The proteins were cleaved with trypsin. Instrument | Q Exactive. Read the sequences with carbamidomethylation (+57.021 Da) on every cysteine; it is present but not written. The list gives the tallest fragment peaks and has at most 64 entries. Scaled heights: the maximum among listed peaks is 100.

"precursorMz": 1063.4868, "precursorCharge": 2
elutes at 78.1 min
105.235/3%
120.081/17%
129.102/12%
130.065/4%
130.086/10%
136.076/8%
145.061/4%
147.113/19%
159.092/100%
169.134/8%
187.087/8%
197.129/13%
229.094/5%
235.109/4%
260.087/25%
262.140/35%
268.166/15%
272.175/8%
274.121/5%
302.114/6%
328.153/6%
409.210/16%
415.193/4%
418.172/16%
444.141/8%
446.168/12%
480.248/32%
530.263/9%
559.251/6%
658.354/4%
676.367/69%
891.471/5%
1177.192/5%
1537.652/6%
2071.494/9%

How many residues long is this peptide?
It has 19 residues.

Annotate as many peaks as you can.
147.113 = y1 +K, 262.140 = y2 +D, 409.210 = y3 +F, 480.248 = y4 +A, 676.367 = y6 +PV, 145.061 = b2 +SG, 260.087 = b3 +D, 446.168 = b4 +W, 559.251 = b5 +L, 129.102 = y1-H2O, 130.086 = y1-NH3, 658.354 = y6-H2O, 418.172 = a4, 169.134 = PV-CO internal, 197.129 = PV internal, 229.094 = NN internal, 268.166 = PVA internal, 274.121 = DW-CO internal, 302.114 = DW internal, 530.263 = PVAFD internal, 120.081 = F immonium, 159.092 = W immonium

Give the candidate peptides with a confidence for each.
SGDWLDFGWGNNTPVAFDK
How sure: near certain, 99%

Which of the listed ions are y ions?
y1, y2, y3, y4 and y6.

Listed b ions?
b2, b3, b4 and b5.